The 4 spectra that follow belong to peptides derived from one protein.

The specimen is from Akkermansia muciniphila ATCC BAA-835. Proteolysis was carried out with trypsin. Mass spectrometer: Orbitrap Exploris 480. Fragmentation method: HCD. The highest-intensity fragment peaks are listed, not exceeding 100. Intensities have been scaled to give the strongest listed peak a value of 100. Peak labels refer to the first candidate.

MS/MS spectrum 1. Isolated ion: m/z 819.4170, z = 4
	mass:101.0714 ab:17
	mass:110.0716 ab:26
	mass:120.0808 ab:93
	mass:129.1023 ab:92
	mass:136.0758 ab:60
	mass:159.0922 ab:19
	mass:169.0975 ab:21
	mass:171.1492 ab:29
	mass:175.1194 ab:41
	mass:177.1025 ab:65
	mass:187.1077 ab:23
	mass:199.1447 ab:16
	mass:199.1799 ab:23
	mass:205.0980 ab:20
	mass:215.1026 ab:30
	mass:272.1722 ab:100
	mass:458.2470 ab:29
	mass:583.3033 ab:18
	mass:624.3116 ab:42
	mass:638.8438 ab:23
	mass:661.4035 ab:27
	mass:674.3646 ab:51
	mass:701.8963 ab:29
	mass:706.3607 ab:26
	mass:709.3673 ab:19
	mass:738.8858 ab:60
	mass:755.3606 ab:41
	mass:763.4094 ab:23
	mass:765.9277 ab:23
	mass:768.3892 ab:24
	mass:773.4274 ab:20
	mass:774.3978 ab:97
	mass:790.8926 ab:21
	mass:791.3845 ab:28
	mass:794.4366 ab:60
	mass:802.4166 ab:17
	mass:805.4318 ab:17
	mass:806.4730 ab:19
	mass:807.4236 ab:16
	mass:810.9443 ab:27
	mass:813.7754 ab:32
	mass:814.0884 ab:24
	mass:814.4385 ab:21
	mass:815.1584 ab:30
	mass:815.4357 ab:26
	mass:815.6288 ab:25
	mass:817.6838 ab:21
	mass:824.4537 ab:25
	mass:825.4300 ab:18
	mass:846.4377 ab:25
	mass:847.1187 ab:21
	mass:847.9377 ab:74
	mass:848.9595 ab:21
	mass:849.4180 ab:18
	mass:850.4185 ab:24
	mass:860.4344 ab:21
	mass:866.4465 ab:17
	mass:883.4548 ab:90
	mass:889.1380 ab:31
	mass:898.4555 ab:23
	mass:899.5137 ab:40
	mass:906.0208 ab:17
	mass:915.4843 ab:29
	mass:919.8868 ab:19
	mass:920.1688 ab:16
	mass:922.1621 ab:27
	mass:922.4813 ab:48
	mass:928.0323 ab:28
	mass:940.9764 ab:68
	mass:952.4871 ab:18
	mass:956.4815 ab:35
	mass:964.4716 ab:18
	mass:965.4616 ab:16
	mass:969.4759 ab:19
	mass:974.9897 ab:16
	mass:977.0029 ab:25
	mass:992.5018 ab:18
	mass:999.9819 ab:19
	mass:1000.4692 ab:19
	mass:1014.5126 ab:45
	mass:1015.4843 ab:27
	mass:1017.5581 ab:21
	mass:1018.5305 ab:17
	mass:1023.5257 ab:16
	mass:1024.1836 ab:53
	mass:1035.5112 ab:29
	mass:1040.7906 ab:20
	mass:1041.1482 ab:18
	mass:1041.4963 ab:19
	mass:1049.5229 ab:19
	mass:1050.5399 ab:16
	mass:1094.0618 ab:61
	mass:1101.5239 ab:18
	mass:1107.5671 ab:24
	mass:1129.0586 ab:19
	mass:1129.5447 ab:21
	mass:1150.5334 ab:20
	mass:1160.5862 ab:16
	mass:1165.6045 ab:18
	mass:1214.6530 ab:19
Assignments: {"175.1194": "y1 +R", "915.4843": "y7", "458.2470": "y7++", "638.8438": "y10++ +VYV", "674.3646": "y11++ +A", "738.8858": "y12++ +E", "774.3978": "y13++ +A", "847.9377": "y14++ +F", "883.4548": "y15++ +A", "940.9764": "y16++ +D", "1014.5126": "y17++ +F", "1129.0586": "y19++ +ND", "791.3845": "y20+++ +D", "1024.1836": "y26+++", "768.3892": "y26++++", "205.0980": "b2 +GF", "806.4730": "b7", "1018.5305": "b9 +PD", "624.3116": "b11++ +ND", "755.3606": "b13++ +FD", "790.8926": "b14++ +A", "964.4716": "b17++ +FAE", "999.9819": "b18++ +A", "1049.5229": "b19++ +V", "898.4555": "y7-NH3", "1160.5862": "y9-NH3", "177.1025": "a2", "815.1584": "precursor-NH3++++", "101.0714": "imm Q", "120.0808": "imm F", "136.0758": "imm Y"}
Candidate sequences:
#1 GFGFLRKPDNDFDAFAEAVYVPQDMIRR (confidence 90%)

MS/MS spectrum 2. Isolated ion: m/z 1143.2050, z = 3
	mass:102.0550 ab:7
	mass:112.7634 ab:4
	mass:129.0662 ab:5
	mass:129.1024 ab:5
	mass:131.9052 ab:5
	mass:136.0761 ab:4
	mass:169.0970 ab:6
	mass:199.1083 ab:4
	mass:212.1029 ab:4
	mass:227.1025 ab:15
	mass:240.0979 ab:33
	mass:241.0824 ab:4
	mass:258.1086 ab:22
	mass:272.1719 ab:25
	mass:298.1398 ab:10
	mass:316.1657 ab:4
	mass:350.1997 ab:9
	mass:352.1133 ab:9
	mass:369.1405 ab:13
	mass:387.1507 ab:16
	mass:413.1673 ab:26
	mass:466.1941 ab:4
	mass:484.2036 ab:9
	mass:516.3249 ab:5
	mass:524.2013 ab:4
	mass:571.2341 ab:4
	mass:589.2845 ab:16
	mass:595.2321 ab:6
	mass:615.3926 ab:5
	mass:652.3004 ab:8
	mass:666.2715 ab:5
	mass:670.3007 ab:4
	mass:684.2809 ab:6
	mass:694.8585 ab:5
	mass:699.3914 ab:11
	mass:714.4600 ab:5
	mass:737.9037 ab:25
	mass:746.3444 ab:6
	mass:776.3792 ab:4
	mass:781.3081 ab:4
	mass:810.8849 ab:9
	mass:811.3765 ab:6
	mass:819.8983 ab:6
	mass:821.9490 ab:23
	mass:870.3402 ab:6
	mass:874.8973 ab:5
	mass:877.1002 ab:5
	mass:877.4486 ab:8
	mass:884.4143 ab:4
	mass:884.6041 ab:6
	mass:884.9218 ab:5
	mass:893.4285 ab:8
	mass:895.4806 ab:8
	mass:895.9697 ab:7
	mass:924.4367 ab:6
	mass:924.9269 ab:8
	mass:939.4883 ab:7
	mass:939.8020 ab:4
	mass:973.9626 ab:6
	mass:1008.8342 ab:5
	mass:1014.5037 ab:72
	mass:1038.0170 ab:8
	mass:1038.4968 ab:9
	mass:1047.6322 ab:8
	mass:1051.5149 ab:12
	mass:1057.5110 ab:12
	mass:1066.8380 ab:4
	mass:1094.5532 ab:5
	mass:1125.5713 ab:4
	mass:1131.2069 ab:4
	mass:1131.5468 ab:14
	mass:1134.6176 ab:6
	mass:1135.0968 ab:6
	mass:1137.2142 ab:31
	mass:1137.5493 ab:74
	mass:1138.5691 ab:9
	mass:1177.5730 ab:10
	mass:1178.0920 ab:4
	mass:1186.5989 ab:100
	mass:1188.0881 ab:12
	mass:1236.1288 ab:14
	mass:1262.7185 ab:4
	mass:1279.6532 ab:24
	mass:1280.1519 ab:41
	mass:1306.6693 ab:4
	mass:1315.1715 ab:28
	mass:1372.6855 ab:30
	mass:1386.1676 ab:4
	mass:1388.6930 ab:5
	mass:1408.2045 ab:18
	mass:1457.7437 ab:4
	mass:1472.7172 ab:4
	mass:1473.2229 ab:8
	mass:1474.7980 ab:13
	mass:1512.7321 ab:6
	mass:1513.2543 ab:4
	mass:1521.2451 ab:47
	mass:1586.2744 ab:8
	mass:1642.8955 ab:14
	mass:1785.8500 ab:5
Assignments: {"272.1719": "y2 +PR", "699.3914": "y6", "350.1997": "y6++", "1177.5730": "y10", "589.2845": "y10++", "746.3444": "y14++", "874.8973": "y16++ +QE", "924.4367": "y17++ +V", "973.9626": "y18++ +V", "1038.0170": "y19++ +K", "1094.5532": "y20++ +I", "1186.5989": "y22++ +PS", "1236.1288": "y23++ +V", "1279.6532": "y24++ +S", "1315.1715": "y25++ +A", "1372.6855": "y26++ +D", "1408.2045": "y27++ +A", "1472.7172": "y28++ +E", "1521.2451": "y29++ +P", "1014.5037": "y29+++", "1057.5110": "y30+++ +E", "258.1086": "b2 +EQ", "387.1507": "b3 +E", "484.2036": "b4 +P", "684.2809": "b6 +EA", "870.3402": "b8 +DA", "1178.0920": "y22-NH3++", "1306.6693": "y25-NH3++", "1512.7321": "y29-NH3++", "240.0979": "b2-H2O", "241.0824": "b2-NH3", "369.1405": "b3-H2O", "466.1941": "b4-H2O", "595.2321": "b5-H2O", "666.2715": "b6-H2O", "781.3081": "b7-H2O", "102.0550": "a1", "1137.2142": "precursor-H2O+++", "1137.5493": "precursor-NH3+++", "129.0662": "GA internal", "199.1083": "EP-CO internal", "227.1025": "EP internal", "298.1398": "PEA internal", "413.1673": "PEAD internal", "571.2341": "PEADAS internal", "1280.1519": "y24++ M+1", "1473.2229": "y28++ M+1"}
Candidate sequences:
#1 EQEPEADASVPSIKVVQEGAADFSEDAAREPR (confidence 90%)
Further peaks fit a co-eluting peptide: APFISHKDIESYYSFPAPDNTYGIVVNVRK/3 at m/z 1143.25, with b2 169.0970, b3 316.1657, y4 516.3249, y5 615.3926, y6 714.4600, y9 1047.6322, y11 1262.7185, b12 1388.6930, y13 1474.7980, y15 1642.8955, b15 1785.8500

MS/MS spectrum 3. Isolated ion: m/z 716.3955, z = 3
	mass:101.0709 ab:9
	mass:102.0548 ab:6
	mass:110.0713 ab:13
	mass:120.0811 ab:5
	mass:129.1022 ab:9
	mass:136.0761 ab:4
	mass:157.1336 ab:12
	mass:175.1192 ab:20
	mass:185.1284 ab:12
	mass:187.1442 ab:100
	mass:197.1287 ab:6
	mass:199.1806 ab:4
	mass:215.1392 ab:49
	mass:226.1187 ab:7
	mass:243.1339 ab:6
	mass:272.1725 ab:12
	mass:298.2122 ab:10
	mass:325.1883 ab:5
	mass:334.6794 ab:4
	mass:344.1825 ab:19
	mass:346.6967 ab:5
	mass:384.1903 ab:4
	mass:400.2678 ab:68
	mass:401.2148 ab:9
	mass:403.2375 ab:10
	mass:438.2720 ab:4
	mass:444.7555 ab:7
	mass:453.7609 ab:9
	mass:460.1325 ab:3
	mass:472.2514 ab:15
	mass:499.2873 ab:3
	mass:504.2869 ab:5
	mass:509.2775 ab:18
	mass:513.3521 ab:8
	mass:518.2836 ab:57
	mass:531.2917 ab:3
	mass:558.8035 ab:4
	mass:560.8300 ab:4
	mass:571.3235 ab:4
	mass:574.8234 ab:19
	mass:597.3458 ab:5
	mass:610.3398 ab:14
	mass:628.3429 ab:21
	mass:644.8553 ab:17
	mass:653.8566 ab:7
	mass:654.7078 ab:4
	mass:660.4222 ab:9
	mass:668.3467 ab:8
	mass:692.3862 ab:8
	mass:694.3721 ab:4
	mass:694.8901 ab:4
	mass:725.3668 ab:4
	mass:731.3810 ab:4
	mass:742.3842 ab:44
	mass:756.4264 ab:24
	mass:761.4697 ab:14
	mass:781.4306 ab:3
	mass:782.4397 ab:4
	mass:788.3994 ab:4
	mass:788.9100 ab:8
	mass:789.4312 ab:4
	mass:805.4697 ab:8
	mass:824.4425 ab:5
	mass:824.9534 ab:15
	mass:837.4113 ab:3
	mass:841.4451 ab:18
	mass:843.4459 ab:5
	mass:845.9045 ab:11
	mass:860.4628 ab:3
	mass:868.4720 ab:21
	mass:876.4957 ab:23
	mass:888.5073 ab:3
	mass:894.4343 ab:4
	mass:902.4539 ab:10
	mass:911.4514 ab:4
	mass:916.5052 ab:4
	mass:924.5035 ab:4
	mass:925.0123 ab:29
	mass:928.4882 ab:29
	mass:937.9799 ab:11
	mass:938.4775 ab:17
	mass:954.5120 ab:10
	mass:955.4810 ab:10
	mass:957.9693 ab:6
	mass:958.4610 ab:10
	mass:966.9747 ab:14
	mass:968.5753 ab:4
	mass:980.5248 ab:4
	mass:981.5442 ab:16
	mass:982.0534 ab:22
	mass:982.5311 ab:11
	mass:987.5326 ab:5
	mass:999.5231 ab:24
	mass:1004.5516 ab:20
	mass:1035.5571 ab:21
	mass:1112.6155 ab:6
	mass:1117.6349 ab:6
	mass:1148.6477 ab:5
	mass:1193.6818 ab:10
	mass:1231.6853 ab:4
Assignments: {"175.1192": "y1 +R", "401.2148": "y3 +PE", "472.2514": "y4 +A", "571.3235": "y5 +V", "628.3429": "y6 +G", "742.3842": "y7 +N", "841.4451": "y8 +V", "928.4882": "y9 +S", "999.5231": "y10 +A", "1112.6155": "y11 +I", "692.3862": "b6", "346.6967": "b6++", "805.4697": "b7 +L", "403.2375": "b7++", "453.7609": "b8++ +T", "1035.5571": "b9 +E", "518.2836": "b9++", "1148.6477": "b10 +I", "574.8234": "b10++", "610.3398": "b11++ +A", "653.8566": "b12++ +S", "384.1903": "y3-NH3", "725.3668": "y7-NH3", "911.4514": "y9-NH3", "888.5073": "b8-H2O", "444.7555": "b8-H2O++", "509.2775": "b9-H2O++", "644.8553": "b12-H2O++", "694.8901": "b13-NH3++", "325.1883": "GVAP internal", "102.0548": "imm E", "110.0713": "imm H"}
Candidate sequences:
#1 HDRGILLTEIASVNGVAPER (confidence 99%)
Further peaks fit a co-eluting peptide: TLELDDNDNLQDTFIPKR/3 at m/z 716.36, with b2 215.1392, b3 344.1825, y3 400.2678, y4 513.3521, y5 660.4222, y6 761.4697, y7 876.4957, y8 1004.5516, y9 1117.6349, y10 1231.6853

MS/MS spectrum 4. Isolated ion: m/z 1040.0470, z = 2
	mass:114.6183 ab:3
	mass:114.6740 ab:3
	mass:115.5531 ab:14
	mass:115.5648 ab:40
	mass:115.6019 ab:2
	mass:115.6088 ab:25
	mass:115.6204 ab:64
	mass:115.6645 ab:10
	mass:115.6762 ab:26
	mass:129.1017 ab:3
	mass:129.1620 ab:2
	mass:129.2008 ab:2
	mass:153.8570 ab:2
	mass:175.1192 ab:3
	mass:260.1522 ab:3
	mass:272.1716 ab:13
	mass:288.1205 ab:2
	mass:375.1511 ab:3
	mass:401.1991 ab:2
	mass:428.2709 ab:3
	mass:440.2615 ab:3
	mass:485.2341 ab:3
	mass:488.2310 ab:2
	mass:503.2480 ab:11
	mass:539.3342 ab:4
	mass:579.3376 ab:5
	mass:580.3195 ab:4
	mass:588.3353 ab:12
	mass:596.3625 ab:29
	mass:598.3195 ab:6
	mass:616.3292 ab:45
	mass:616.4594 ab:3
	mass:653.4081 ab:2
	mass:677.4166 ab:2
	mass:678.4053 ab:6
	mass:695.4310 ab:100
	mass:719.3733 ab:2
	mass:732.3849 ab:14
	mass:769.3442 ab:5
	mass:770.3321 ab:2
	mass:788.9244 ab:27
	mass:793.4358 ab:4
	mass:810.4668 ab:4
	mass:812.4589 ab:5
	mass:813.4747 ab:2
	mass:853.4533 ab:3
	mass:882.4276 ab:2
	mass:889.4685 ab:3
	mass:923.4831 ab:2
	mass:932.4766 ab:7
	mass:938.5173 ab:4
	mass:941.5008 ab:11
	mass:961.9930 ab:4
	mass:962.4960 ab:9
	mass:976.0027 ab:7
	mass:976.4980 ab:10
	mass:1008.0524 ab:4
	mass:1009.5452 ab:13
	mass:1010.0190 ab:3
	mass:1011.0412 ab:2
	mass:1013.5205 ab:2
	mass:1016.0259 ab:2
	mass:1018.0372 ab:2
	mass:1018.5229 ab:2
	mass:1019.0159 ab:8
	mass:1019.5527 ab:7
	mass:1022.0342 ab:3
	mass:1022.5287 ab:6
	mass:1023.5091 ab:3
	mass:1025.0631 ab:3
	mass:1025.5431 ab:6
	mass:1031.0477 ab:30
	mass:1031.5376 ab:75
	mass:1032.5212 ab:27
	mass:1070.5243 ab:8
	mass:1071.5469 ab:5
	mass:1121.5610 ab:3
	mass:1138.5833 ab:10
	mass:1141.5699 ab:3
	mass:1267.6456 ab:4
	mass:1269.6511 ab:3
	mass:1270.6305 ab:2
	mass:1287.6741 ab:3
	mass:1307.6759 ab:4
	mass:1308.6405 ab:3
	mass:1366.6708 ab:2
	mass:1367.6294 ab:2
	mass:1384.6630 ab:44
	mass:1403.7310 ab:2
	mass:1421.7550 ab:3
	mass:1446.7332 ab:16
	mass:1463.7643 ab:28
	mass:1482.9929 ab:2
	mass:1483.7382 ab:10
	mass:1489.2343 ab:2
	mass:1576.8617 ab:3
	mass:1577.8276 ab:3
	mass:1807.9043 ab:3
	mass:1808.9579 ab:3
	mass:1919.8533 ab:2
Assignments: {"175.1192": "y1 +R", "272.1716": "y2 +P", "428.2709": "y3 +R", "596.3625": "y5 +PA", "695.4310": "y6 +V", "810.4668": "y7 +D", "938.5173": "y8 +Q", "1009.5452": "y9 +A", "1138.5833": "y10 +E", "1267.6456": "y11 +E", "1463.7643": "y13 +PV", "732.3849": "y13++", "1576.8617": "y14 +I", "788.9244": "y14++", "853.4533": "y15++ +E", "932.4766": "y17++ +SA", "976.0027": "y18++ +S", "503.2480": "b5", "616.3292": "b6 +I", "812.4589": "b8 +PV", "941.5008": "b9 +E", "1070.5243": "b10 +E", "1141.5699": "b11 +A", "1269.6511": "b12 +Q", "1384.6630": "b13 +D", "1483.7382": "b14 +V", "1807.9043": "b17 +PAR", "579.3376": "y5-NH3", "678.4053": "y6-NH3", "793.4358": "y7-NH3", "1121.5610": "y10-NH3", "1446.7332": "y13-NH3", "485.2341": "b5-H2O", "598.3195": "b6-H2O", "923.4831": "b9-H2O", "1366.6708": "b13-H2O", "1367.6294": "b13-NH3", "588.3353": "a6", "1031.0477": "precursor-H2O++", "1031.5376": "precursor-NH3++", "288.1205": "SAE internal", "375.1511": "SSAE internal", "976.4980": "y18++ M+1"}
Candidate sequences:
#1 KSSAEIPVEEAQDVPARPR (confidence 99%)

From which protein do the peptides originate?
Transcription termination factor Rho (rho, B2UQ10).

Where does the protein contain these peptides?
KSSAEIPVEEAQDVPARPR (84-102), EQEPEADASVPSIKVVQEGAADFSEDAAREPR (194-225), GFGFLRKPDNDFDAFAEAVYVPQDMIRR (304-331), HDRGILLTEIASVNGVAPER (347-366).

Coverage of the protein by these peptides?
99 of 659 residues covered (15%).